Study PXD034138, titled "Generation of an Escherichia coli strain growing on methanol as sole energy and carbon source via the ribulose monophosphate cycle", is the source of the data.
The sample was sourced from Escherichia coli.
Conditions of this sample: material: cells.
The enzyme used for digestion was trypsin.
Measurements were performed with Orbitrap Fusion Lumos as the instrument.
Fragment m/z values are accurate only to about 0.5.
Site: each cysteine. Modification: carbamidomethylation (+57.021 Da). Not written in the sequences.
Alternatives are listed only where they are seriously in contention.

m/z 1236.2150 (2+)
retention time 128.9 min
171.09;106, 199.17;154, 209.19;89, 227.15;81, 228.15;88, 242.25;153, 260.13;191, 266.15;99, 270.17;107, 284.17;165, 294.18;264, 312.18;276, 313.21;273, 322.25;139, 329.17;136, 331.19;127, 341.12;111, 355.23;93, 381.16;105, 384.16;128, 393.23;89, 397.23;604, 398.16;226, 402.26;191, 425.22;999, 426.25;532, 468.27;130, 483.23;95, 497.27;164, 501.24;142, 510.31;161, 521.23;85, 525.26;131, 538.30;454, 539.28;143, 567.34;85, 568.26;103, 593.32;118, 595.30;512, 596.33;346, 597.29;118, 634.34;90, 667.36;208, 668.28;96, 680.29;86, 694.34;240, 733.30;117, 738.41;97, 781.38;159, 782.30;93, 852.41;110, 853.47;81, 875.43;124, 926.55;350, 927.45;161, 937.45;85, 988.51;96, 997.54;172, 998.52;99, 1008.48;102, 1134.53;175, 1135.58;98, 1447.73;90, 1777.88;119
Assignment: [-17.0265]-QSLLIGVATSSLALHAPSQIVAAIK
Estimated probability: 0.99
Modifications: cyclisation to pyroglutamate on the N-terminus
Formula: C112H191N29O33
Mass error: -0.2 ppm
Explained intensity: 55%
Bonds covered: 13 of 24
Measured neutral mass: 2470.415 Da
Residues the ladder does not order: Q1-S2, A8-L14, P17-I20, I24-K25
Ions assigned:
171.09;106 "a2", 199.17;154 "b2", 209.19;89 "?", 227.15;81 "?", 228.15;88 "?", 242.25;153 "?", 260.13;191 "y2", 266.15;99 "?", 270.17;107 "?", 284.17;165 "a3", 294.18;264 "b3-H2O", 312.18;276 "b3", 313.21;273 "?", 322.25;139 "?", 329.17;136 "?", 331.19;127 "y3", 341.12;111 "?", 355.23;93 "?", 381.16;105 "?", 384.16;128 "y4-H2O", 393.23;89 "?", 397.23;604 "a4", 398.16;226 "?", 402.26;191 "y4", 425.22;999 "b4", 426.25;532 "?", 468.27;130 "?", 483.23;95 "y5-H2O", 497.27;164 "?", 501.24;142 "y5", 510.31;161 "a5", 521.23;85 "b5-NH3", 525.26;131 "?", 538.30;454 "b5", 539.28;143 "b5 isotope", 567.34;85 "a6", 568.26;103 "?", 593.32;118 "?", 595.30;512 "b6", 596.33;346 "?", 597.29;118 "?", 634.34;90 "?", 667.36;208 "?", 668.28;96 "?", 680.29;86 "?", 694.34;240 "b7", 733.30;117 "?", 738.41;97 "?", 781.38;159 "?", 782.30;93 "?", 852.41;110 "?", 853.47;81 "?", 875.43;124 "?", 926.55;350 "y9", 927.45;161 "y9 isotope", 937.45;85 "?", 988.51;96 "?", 997.54;172 "y10", 998.52;99 "y10 isotope", 1008.48;102 "?", 1134.53;175 "y11", 1135.58;98 "?", 1447.73;90 "?", 1777.88;119 "y18"